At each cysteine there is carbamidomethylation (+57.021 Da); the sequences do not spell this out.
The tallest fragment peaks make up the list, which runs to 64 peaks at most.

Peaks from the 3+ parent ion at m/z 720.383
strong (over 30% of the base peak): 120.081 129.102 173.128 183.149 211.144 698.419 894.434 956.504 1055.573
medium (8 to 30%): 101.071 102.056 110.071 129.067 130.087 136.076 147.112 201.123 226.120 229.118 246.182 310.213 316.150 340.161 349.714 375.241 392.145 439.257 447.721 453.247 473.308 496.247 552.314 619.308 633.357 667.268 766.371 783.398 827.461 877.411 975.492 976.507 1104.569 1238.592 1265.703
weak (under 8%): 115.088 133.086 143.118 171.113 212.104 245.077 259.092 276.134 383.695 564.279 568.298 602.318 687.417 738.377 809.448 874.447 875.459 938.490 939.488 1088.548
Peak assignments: 147.112 [y1 +K]; 246.182 [y2 +V]; 473.308 [y4 +NL]; 698.419 [y6 +PQ]; 349.714 [y6^2]; 827.461 [y7 +E]; 956.504 [y8 +E]; 1055.573 [y9 +V]; 1265.703 [y11 +PL]; 633.357 [y11^2]; 375.241 [b3 +KVF]; 619.308 [b5 +DE]; 766.371 [b6 +F]; 383.695 [b6^2]; 894.434 [b7 +Q]; 447.721 [b7^2]; 496.247 [b8^2 +P]; 1104.569 [b9 +L]; 602.318 [b10^2 +V]; 129.102 [y1-H2O]; 130.087 [y1-NH3]; 809.448 [y7-H2O]; 938.490 [y8-H2O]; 211.144 [b2-NH3]; 877.411 [b7-NH3]; 738.377 [a6]; 201.123 [internal-VE-CO]; 226.120 [internal-QP]; 229.118 [internal-VE]; 245.077 [internal-DE]; 259.092 [internal-EE]; 276.134 [internal-FQ]; 310.213 [internal-PLV]; 340.161 [internal-PQN]; 392.145 [internal-FDE]; 439.257 [internal-PLVE]; 453.247 [internal-PQNL]; 552.314 [internal-PQNLV]; 568.298 [internal-PLVEE]; 101.071 [immonium Q]; 102.056 [immonium E]; 120.081 [immonium F]; 939.488 [y8-H2O M+1]
Best candidate: KVFDEFQPLVEEPQNLVK [99%]
Mods: none
Chemical formula: C100H155N23O30
Termini: one end was not made by the enzyme
Order not fixed by the main ion series: K1-F3, D4-E5, P13-Q14, N15-L16

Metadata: The biological material was derived from Macaca mulatta. Pharmacoproteomics of rhesus macaque cerebrospinal fluid after a single oral dose of the BACE inhibitor MBI-4 or vehicle, to find in vivo BACE1 substrates. CSF was sampled before dosing and at 12 and 24 h after dosing, with three animals per dose level. The sample: material: cerebrospinal fluid. The proteins had been digested by trypsin. The mass spectrometer used was Q Exactive, with HCD as the fragmentation method.